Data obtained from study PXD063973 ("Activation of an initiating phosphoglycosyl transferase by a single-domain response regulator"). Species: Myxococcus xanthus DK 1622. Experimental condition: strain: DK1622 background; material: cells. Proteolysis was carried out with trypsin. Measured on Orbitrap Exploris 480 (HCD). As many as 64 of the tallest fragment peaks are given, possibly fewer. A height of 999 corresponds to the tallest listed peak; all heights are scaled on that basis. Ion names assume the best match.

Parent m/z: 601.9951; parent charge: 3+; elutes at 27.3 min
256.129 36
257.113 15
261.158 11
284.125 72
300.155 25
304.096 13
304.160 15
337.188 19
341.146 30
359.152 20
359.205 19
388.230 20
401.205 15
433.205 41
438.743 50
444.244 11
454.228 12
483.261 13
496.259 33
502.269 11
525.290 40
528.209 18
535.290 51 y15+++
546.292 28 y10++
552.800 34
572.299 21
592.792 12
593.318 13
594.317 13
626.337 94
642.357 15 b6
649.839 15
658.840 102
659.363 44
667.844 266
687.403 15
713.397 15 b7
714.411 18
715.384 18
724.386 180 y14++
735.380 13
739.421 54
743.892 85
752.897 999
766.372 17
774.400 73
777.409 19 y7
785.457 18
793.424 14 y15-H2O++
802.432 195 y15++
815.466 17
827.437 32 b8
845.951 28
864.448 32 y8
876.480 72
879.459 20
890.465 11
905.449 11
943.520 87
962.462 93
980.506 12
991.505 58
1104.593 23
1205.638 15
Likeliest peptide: SLRDGIANLSDAYALPK
Est. probability: 0.90
Molecular formula: C79H130N22O26
Theoretical neutral mass: 1802.9527 Da
Precursor mass error: +6.0 ppm
Intensity explained: 17%
Cleavages seen: 7 of 16
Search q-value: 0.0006
Protein: SsrA-binding protein (smpB, Q1DAN7)
Species: Myxococcus xanthus
Precursor neutral mass: 1802.963 Da
Probably mixed in: FIGTAELLPSR (2+, m/z 602.34): b2 (261.158); y3 (359.205); y6 (714.411); y7 (785.457); y9 (943.520)